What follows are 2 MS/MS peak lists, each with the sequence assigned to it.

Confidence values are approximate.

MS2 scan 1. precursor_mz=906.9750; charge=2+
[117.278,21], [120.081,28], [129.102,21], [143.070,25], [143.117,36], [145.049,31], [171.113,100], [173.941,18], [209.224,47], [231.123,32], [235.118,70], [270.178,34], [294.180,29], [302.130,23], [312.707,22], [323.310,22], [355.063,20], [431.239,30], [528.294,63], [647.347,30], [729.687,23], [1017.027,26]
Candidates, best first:
- VAVFDTGLSEKHPHFK selected as M+1, probability 85%
Annotation: y2 294.180, y3 431.239, y4 528.294, b2 171.113, b3 270.178, y1-H2O 129.102, a2 143.117, int(HP) 235.118, immonium F 120.081

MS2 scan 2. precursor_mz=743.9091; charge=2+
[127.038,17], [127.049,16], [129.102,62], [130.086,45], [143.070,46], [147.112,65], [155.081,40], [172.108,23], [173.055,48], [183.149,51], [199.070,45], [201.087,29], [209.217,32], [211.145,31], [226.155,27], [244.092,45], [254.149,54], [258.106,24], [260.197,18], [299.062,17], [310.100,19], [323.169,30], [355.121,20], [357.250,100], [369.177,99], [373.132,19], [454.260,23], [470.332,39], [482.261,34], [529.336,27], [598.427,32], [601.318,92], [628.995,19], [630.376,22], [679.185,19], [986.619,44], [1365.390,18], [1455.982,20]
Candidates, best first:
- N[Deamidated]GAEQTSTVKLPIK, probability 95%
Annotation: y1 147.112, y2 260.197, y3 357.250, y4 470.332, y5 598.427, y9 986.619, b2 173.055, b3 244.092, b4 373.132, y1-H2O 129.102, y1-NH3 130.086, b4-H2O 355.121, int(GAE) 258.106

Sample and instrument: Taxon: Homo sapiens. Sample details: treatment: bait MBTPS1 (S1P); extract: co-immunoprecipitation. Enzymatic digestion was performed using trypsin. How were the spectra acquired? On TripleTOF 5600, using HCD.